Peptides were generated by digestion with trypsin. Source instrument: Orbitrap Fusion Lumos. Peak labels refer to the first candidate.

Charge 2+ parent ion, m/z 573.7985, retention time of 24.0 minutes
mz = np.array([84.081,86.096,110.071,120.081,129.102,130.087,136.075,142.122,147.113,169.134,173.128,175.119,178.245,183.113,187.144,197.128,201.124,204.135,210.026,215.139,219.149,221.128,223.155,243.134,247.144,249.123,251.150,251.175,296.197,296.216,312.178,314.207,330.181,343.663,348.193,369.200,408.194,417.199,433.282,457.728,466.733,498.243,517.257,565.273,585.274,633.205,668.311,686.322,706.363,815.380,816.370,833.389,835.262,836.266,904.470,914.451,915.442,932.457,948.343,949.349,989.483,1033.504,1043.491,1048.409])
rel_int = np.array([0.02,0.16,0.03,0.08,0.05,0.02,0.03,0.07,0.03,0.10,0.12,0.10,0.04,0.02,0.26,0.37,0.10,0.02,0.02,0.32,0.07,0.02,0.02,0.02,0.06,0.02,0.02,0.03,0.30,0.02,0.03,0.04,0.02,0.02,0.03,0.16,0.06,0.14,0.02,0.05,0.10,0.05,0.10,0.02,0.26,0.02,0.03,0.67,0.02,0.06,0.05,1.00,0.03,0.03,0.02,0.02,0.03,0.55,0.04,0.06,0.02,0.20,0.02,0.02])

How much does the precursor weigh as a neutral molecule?
1145.582 Da, the result of (m/z minus 1.00728) times 2.

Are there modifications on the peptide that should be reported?
Nope.

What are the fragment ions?
833.389 is y7, 686.322 is y6, 932.457 is y8, 197.128 is b2-H2O, 215.139 is b2, 296.197 is b3-H2O, 187.144 is a2, 585.274 is y5, 1033.504 is y9, 86.096 is imm. L/I, 369.200 is y3, 417.199 is y7++, 173.128 is int TV-CO, 466.733 is y8++, 175.119 is y1, 201.124 is int TV, 517.257 is y9++, 120.081 is imm. F, 219.149 is int VF-CO, 408.194 is y7-H2O++, 815.380 is y7-H2O, 247.144 is int VF, 498.243 is y4, 457.728 is y8-H2O++, 816.370 is y7-NH3, 314.207 is b3, 348.193 is int TVF, 110.071 is imm. H, 312.178 is y2, 668.311 is y6-H2O, 249.123 is int FT, 914.451 is y8-H2O, 183.113 is int TV-H2O, 221.128 is int FT-CO, 330.181 is int TVF-H2O, 343.663 is y6++

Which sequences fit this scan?
* ITVFTSEGHR, firm, 99%

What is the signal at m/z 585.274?
m/z 585.274, ion y5, the last 5 residues (SEGHR), charge 1+.

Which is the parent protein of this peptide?
T9SS C-terminal target domain-containing protein (PI172_1594, A0AAD1F7R3), residues 129 to 138.